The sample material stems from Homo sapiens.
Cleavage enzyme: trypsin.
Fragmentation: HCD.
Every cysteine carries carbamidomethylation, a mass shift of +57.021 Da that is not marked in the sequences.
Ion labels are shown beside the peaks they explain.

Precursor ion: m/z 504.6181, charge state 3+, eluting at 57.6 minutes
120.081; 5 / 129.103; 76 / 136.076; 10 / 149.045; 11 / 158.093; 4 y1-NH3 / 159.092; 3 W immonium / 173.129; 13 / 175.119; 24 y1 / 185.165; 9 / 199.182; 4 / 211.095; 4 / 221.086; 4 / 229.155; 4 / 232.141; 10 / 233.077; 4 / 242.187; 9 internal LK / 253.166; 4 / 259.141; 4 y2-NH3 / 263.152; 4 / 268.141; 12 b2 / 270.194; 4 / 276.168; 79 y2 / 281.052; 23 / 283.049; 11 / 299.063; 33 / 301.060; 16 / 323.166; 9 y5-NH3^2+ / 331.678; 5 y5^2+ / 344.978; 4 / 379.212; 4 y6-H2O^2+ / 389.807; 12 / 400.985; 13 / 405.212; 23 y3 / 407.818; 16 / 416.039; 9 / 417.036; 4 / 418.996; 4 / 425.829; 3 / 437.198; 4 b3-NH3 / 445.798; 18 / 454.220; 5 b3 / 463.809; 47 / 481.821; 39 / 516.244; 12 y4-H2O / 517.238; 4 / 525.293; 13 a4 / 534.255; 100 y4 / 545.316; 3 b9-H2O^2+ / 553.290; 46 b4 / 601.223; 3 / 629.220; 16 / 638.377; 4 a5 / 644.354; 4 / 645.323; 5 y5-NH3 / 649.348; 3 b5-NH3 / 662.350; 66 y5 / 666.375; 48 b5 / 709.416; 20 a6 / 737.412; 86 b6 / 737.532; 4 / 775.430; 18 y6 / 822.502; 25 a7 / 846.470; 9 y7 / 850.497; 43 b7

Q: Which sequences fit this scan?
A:
1. [-17.0265]-QRWVLALKEETR	high

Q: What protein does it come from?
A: Tyrosine-protein kinase ITK/TSK (ITK, Q08881), residues 100 to 111.

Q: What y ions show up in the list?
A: y1, y2, y3, y4, y5, y6 and y7.